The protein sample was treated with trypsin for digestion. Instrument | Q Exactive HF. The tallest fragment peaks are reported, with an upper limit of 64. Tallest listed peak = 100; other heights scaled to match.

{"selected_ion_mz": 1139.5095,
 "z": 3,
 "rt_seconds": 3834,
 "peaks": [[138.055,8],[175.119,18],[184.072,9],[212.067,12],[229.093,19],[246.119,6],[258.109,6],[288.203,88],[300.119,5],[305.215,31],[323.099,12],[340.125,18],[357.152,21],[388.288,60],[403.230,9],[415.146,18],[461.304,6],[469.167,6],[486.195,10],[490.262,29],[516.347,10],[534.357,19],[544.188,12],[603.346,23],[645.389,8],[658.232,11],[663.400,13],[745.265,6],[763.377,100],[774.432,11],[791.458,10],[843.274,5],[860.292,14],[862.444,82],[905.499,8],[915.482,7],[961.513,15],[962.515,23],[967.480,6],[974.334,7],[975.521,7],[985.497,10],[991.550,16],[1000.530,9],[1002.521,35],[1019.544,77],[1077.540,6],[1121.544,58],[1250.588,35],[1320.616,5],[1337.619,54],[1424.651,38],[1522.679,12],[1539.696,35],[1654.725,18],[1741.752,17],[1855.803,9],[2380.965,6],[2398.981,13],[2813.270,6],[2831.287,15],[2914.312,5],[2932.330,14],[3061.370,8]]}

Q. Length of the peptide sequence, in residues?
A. Number of residues: 27.

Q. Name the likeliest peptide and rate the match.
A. NNQETK(+304.21)PSDDENSDNSSEC(+57.02)VVC(+57.02)LSDLR (very strong)

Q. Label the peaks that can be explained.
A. 175.119 [y1], 288.203 [y2], 403.230 [y3], 490.262 [y4], 603.346 [y5], 763.377 [y6], 862.444 [y7], 961.513 [y8], 1121.544 [y9], 1250.588 [y10], 1337.619 [y11], 1424.651 [y12], 229.093 [b2], 357.152 [b3], 486.195 [b4], 1019.544 [b6], 2380.965 [y21-NH3], 2813.270 [y22-NH3], 2914.312 [y23-NH3], 212.067 [b2-NH3], 340.125 [b3-NH3], 469.167 [b4-NH3], 1002.521 [b6-NH3], 991.550 [a6], 258.109 [internal QE], 300.119 [internal PSD], 415.146 [internal PSDD], 516.347 [internal TK(+304.21)-H2O], 534.357 [internal TK(+304.21)], 544.188 [internal PSDDE], 645.389 [internal ETK(+304.21)-H2O], 658.232 [internal PSDDEN], 663.400 [internal ETK(+304.21)], 791.458 [internal QETK(+304.21)], 305.215 [whole tag]

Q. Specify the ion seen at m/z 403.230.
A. Assignment for m/z 403.230: y3, i.e. the last 3 residues (DLR), charge 1+.